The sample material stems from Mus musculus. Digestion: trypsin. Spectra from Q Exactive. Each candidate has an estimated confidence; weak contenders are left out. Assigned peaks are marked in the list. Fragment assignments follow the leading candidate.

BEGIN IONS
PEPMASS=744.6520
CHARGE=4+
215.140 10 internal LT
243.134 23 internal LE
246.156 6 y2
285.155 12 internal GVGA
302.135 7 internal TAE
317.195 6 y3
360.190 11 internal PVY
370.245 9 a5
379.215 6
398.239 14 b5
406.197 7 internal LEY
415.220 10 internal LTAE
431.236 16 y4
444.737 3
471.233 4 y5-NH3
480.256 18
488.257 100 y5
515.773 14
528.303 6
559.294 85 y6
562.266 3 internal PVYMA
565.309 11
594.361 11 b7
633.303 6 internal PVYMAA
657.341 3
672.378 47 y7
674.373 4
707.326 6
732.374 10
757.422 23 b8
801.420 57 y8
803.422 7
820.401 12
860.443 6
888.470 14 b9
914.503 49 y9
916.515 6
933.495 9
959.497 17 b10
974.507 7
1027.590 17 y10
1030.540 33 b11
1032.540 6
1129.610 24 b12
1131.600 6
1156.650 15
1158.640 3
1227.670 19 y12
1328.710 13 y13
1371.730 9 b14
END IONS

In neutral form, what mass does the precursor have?
(m/z − 1.00728) × 4 = 2974.579 Da.

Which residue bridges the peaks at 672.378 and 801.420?
The gap comes to 129.042. The residue that fits is glutamate (E), residue mass 129.043.

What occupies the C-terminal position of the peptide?
Arginine (R).

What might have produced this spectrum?
IGVGAPVYMAAVLEYLTAEILELAGNAAR (very strong, 99%)

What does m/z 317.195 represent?
Ion: y3. m/z: 317.195. Corresponds to the last 3 residues (AAR), charge 1+.

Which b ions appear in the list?
b5, b7, b8, b9, b10, b11, b12 and b14.

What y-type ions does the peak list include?
y2, y3, y4, y5, y6, y7, y8, y9, y10, y12 and y13.

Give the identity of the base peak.
m/z 488.257 = y5; the last 5 residues (GNAAR), charge 1+.